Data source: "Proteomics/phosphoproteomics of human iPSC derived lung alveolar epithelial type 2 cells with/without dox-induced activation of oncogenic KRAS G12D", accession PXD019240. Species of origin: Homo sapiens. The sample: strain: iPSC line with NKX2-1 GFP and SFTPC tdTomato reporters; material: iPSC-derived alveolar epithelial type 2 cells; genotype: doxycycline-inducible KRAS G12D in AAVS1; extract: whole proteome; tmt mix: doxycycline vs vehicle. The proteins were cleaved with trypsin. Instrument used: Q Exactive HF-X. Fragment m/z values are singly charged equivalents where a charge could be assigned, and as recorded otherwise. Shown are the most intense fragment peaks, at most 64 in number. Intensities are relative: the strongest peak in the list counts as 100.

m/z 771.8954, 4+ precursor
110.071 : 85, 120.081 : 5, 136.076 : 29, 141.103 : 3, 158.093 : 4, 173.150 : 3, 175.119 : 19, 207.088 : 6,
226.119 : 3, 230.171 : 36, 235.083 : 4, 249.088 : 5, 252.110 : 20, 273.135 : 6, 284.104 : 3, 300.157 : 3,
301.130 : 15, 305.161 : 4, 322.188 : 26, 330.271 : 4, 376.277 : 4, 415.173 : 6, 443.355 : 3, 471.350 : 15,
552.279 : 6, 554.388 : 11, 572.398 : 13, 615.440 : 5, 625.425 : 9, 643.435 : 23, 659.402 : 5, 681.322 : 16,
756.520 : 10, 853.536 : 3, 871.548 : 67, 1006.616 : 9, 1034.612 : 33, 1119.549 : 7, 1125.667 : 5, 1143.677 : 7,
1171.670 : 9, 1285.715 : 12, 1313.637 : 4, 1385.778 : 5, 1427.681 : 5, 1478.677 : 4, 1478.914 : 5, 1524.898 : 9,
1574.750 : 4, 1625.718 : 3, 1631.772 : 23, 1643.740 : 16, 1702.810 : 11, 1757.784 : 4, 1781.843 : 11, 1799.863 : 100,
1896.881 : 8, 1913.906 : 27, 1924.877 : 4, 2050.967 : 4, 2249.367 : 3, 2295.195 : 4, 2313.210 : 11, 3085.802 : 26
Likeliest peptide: (tmt)-KLTALDYHNPAGFNC(cam)K(tmt)DETEFR
Assignment confidence: good
Intensity explained: 84% | Protein: RNA transcription, translation and transport factor protein (RTRAF, Q9Y224) | Protein positions: 5-26 | Species: Homo sapiens
Fragment matches: [(175.12, "y_1"), (322.19, "y_2"), (226.12, "y_3++"), (552.28, "y_4"), (681.32, "y_5"), (1313.64, "y_8"), (1427.68, "y_9"), (1574.75, "y_10"), (1631.77, "y_11"), (1702.81, "y_12"), (1799.86, "y_13"), (1913.91, "y_14"), (2050.97, "y_15"), (471.35, "b_2"), (572.40, "b_3"), (643.44, "b_4"), (756.52, "b_5"), (871.55, "b_6"), (1034.61, "b_7"), (1171.67, "b_8"), (1285.72, "b_9"), (158.09, "y_1-NH3"), (305.16, "y_2-NH3"), (1781.84, "y_13-H2O"), (1896.88, "y_14-NH3"), (554.39, "b_3-H2O"), (625.43, "b_4-H2O"), (853.54, "b_6-H2O"), (330.27, "a_1"), (443.36, "a_2"), (615.44, "a_4"), (1006.62, "a_7"), (1143.68, "a_8"), (252.11, "internal HN"), (273.14, "internal YH-CO"), (300.16, "internal ALD"), (301.13, "internal YH"), (415.17, "internal YHN"), (110.07, "imm H"), (120.08, "imm F"), (136.08, "imm Y"), (230.17, "cleaved tag")]